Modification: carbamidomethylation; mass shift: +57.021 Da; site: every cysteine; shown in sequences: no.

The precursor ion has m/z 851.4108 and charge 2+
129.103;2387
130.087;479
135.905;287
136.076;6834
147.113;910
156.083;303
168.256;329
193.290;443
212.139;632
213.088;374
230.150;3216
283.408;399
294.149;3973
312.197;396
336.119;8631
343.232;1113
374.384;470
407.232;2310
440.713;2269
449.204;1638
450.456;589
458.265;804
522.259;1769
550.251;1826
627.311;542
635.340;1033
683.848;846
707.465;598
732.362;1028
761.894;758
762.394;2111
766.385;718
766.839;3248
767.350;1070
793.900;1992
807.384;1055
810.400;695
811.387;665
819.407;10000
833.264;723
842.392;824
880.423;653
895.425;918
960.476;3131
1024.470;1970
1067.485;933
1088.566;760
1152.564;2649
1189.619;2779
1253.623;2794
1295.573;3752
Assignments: {"parent-CH4SO^2": 819.407, "b3": 336.119, "imm(Y)": 136.076, "y2": 294.149, "b11": 1295.573, "y2-CH4SO": 230.150, "y8-CH4SO": 960.476, "y10": 1253.623, "y10-CH4SO": 1189.619, "y9": 1152.564, "y1-H2O": 129.103, "y3": 407.232, "y13^2": 793.900, "y8": 1024.470, "b5": 550.251, "y4": 522.259, "b4": 449.204, "y3-CH4SO": 343.232, "b7": 807.384, "y5": 635.340, "y7": 895.425, "y1": 147.113, "y11^2": 683.848, "y9-CH4SO": 1088.566, "y13-CH4SO^2": 761.894, "y6": 766.385, "y10^2": 627.311, "y1-NH3": 130.087}
Peptide candidates:
  DGYITKEEMLDIM[Oxidation]K (confidence 0.99)
Modifications: oxidation on M13
Matched intensity: 78%
Protein: Kv channel-interacting protein 4 (KCNIP4, Q6PIL6)
Protein positions: 173-186
Taxon: Homo sapiens
Precursor neutral mass: 1700.807 Da
Residues the ladder does not order: G2-Y3

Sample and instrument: Taxon: Homo sapiens. The proteins had been digested by trypsin. Which fragmentation method? HCD.